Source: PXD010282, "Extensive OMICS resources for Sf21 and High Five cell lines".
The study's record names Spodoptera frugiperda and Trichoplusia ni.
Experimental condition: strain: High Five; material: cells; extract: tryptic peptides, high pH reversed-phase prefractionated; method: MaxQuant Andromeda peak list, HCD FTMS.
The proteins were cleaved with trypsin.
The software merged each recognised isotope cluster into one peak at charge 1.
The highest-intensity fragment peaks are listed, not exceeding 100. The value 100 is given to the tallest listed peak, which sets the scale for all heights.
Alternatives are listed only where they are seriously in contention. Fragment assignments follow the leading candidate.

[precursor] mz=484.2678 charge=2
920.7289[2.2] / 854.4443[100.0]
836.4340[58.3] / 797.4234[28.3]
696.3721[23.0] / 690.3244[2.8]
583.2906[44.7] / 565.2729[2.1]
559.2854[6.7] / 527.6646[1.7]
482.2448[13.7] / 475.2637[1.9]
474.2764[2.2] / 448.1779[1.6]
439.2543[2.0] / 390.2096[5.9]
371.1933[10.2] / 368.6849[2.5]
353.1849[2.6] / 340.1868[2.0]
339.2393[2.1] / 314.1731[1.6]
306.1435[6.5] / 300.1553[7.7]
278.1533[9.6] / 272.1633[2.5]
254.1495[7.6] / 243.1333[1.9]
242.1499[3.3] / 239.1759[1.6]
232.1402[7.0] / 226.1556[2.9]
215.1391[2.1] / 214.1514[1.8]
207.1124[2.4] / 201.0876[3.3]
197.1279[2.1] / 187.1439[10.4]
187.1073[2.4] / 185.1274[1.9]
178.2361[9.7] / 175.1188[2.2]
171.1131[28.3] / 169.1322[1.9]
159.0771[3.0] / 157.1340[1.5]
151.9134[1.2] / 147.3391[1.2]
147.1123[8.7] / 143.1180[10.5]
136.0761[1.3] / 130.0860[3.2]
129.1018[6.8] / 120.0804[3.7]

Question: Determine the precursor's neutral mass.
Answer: Multiplying (m/z − 1.00728) by 2 gives a neutral mass of 966.521 Da.

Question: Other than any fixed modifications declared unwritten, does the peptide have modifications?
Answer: Nope.

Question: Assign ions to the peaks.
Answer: 147.1123: y1 +K, 278.1533: y2 +M, 482.2448: y4 +GF, 583.2906: y5 +T, 696.3721: y6 +L, 797.4234: y7 +T, 854.4443: y8 +G, 171.1131: b2 +IG, 272.1633: b3 +T, 129.1018: y1-H2O, 130.0860: y1-NH3, 390.2096: y7-H2O++, 836.4340: y8-H2O, 254.1495: b3-H2O, 143.1180: a2, 475.2637: parent-H2O++, 159.0771: internal GT, 187.1439: internal TL-CO, 197.1279: internal TL-H2O, 215.1391: internal TL, 306.1435: internal TGF, 120.0804: Imm-F

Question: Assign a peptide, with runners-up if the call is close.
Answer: IGTLTGFMK - 99%

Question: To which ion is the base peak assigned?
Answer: The signal at m/z 854.4443 corresponds to y8, namely the last 8 residues (GTLTGFMK), charge 1+.

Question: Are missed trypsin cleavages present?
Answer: Zero.

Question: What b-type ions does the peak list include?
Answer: b2 and b3.

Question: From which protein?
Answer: Queuine tRNA-ribosyltransferase accessory subunit 2 (LOC113496823, A0A7E5VV27, Trichoplusia ni), residues 15 to 23.